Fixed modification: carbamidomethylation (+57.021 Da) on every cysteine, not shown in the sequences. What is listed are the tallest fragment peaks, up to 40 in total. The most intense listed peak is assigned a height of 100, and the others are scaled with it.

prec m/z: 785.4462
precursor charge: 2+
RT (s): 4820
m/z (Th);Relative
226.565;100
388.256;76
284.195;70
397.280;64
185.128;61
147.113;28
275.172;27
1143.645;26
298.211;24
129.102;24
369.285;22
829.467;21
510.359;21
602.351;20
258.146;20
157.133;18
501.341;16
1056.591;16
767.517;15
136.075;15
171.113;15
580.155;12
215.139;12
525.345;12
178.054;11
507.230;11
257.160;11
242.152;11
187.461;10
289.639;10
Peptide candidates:
1. IALESNLNIGDALVK: 99%
Modified residues: none
Chemical formula: C69H120N18O23
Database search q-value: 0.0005
Order not shown by the fragments: I1-A2, N6-L7, N8-I9, G10-V14
Annotated peaks: 147.113 y1, 602.351 y6, 829.467 y8, 1056.591 y10, 1143.645 y11, 185.128 b2, 298.211 b3, 129.102 y1-H2O, 157.133 a2, 284.195 int ALV

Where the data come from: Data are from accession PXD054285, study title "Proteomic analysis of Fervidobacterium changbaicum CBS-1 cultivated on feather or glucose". In terms of species, the sample is from Fervidobacterium changbaicum. Sample details: strain: CBS-1; genome: CP026721. Protease for the digest: trypsin. The instrument in this experiment was Orbitrap Exploris 480.